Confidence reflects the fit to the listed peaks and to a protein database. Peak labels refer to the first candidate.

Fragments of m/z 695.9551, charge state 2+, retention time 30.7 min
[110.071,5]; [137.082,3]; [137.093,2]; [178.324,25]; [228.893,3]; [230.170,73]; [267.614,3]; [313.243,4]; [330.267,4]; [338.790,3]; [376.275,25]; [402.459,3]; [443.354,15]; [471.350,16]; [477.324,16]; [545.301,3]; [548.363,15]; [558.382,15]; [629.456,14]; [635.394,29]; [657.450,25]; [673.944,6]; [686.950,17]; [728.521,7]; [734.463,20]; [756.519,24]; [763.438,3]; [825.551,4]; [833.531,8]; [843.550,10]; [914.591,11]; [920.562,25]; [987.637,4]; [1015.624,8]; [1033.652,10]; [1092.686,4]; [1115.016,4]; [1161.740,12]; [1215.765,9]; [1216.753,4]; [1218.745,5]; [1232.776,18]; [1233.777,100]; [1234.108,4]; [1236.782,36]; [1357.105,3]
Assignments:
376.275  y1 +K(tmt)
477.324  y2 +T
548.363  y3 +A
635.394  y4 +S
734.463  y5 +V
833.531  y6 +V
920.562  y7 +S
1033.652  y8 +I
471.350  b2 +K(tmt)I
558.382  b3 +S
657.450  b4 +V
756.519  b5 +V
843.550  b6 +S
914.591  b7 +A
330.267  a1
443.354  a2
629.456  a4
728.521  a5
686.950  prec-H2O++
230.170  cleaved tag
Peptide matches:
* K(tmt)ISVVSATK(tmt) 85%
* (tmt)-KISVVSATK(tmt) 15%
Positional isomers that this scan does not fully resolve.
Molecular formula: C57[13C]8H117N13[15N]2O17 | Precursor mass error: -0.3 ppm | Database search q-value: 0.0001 | Protein's organism: Homo sapiens | Order not fixed by the main ion series: none

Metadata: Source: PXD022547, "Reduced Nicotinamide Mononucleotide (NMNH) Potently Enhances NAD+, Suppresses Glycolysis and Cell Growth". Sample organism: Homo sapiens. The sample: material: cultured cells. Proteins were subjected to digestion with trypsin. MS2 spectra: HCD, acquired on Orbitrap Fusion Lumos.